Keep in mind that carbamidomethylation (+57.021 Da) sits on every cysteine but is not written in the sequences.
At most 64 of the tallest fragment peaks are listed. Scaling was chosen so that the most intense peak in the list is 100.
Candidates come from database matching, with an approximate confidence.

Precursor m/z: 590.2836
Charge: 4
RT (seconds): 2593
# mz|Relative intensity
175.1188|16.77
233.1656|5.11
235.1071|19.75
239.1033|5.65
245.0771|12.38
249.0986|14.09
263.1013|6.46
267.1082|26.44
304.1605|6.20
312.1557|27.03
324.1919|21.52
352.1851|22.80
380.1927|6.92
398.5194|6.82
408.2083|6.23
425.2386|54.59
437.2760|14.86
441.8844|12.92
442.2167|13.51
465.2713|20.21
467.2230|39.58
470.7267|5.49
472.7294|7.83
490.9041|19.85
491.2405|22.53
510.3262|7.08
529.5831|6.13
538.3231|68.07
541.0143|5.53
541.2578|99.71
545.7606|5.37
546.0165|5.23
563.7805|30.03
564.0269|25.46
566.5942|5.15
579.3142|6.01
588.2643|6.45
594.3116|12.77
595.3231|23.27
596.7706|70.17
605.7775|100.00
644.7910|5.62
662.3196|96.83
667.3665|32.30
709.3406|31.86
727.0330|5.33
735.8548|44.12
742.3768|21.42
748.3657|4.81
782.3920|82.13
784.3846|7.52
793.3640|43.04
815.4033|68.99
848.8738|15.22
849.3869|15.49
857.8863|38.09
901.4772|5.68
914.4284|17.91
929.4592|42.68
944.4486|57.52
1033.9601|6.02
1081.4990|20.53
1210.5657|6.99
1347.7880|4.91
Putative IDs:
* (ac)-M(ox)LDLLEDFLEHEGYKYER (confidence 90%)
Modifications: acetylation on the N-terminus and oxidation on M1
Formula: C106H156N24O35S
Calculated monoisotopic mass: 2357.0886 Da
Explained intensity: 61%
Measured neutral mass: 2357.105 Da
Marked peaks:
175.12 → y1
235.11 → DF-CO internal
245.08 → ED internal
249.10 → EH-H2O internal
263.10 → DF internal
267.11 → EH internal
304.16 → y2
380.19 → LEH internal
408.21 → y6^2
441.88 → y10^3
442.22 → y10^3 M+1
467.22 → y3
472.73 → y7^2
490.90 → y11^3
491.24 → y11^3 M+1
541.26 → y8^2
595.32 → y4
596.77 → y9-H2O^2
605.78 → y9^2
662.32 → y10^2
735.85 → y11^2
793.36 → y12^2
815.40 → y6
848.87 → y13-H2O^2
849.39 → y13-NH3^2
857.89 → y13^2
914.43 → y14^2
944.45 → y7
1081.50 → y8
1210.57 → y9

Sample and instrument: The biological source of the sample is Homo sapiens. MS/MS fragmentation: HCD.